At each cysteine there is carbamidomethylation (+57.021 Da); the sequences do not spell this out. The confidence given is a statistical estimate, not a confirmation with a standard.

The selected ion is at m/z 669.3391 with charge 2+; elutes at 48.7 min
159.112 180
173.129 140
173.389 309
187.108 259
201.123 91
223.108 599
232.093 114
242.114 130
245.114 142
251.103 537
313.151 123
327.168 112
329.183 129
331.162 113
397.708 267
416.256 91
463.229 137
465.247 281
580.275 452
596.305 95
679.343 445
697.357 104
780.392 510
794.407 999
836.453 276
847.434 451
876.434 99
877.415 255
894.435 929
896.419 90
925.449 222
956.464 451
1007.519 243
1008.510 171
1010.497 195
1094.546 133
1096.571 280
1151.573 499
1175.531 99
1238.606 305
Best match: VSGSLNTVDGNFK
Chance of being right: 99%
Molecular formula: C57H92N16O21 | Monoisotopic mass: 1336.6623 Da | Protein: Leucine-specific-binding protein (livK, A0A0D8FQH3) | Organism: Ferrimicrobium acidiphilum | Measured neutral mass: 1336.664 Da
Peak assignments: y8 894.44, y7 780.39, y11 1151.57, y5 580.28, y6 679.34, y12 1238.61, y4 465.25, b2 187.11, y8-NH3 877.42, y9 1007.52, a2 159.11, int. SL-CO 173.13, y10 1094.55, int. LNT 329.18, b4-H2O 313.15, int. SGS 232.09, b4 331.16, int. SL 201.12

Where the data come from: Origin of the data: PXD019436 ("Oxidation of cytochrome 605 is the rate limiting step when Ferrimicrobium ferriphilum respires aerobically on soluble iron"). The analysed material came from Ferrimicrobium acidiphilum DSM 19497. Conditions of this sample: run type: fraction series; strain: DSM 19497; material: cells; fraction: basic reverse phase fraction 01. Proteins were digested with trypsin. The mass spectrometer used was Orbitrap Fusion, with HCD as the fragmentation method.